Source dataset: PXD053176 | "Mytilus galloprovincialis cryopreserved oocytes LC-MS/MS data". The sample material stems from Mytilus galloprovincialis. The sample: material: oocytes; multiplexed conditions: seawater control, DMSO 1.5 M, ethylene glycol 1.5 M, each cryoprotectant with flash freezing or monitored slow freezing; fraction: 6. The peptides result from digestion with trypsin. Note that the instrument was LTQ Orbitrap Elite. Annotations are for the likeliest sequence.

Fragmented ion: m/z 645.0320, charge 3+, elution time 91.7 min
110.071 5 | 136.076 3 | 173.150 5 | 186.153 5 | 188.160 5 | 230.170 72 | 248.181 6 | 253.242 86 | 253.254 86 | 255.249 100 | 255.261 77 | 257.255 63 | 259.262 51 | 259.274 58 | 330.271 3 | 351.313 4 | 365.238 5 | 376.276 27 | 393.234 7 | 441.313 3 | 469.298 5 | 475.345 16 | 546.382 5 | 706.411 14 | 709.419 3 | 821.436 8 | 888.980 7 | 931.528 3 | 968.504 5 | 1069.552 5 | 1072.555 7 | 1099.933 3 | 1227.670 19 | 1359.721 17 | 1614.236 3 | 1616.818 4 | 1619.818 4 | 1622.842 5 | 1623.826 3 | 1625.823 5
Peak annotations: 376.28 (y1 +K[TMT6plex]), 475.35 (y2 +V), 546.38 (y3 +A), 706.41 (y4 +C[Carbamidomethyl]), 821.44 (y5 +D), 968.50 (y6 +F), 1069.55 (y7 +T), 393.23 (b1 +[TMT6plex]-Y), 1227.67 (b6), 365.24 (a1), 136.08 (imm Y), 230.17 (whole tag)
Proposed sequence: [TMT6plex]-YK[TMT6plex]NTFDC[Carbamidomethyl]AVK[TMT6plex]
How sure: good, 90%
Chemical formula: C79[13C]12H144N17[15N]3O23S
Calculated mass: 1932.0748 Da
Precursor mass error: -0.3 ppm
Bond coverage: 8 of 9
Precursor neutral mass: 1932.074 Da
Residues whose order the peaks leave open: K2-N3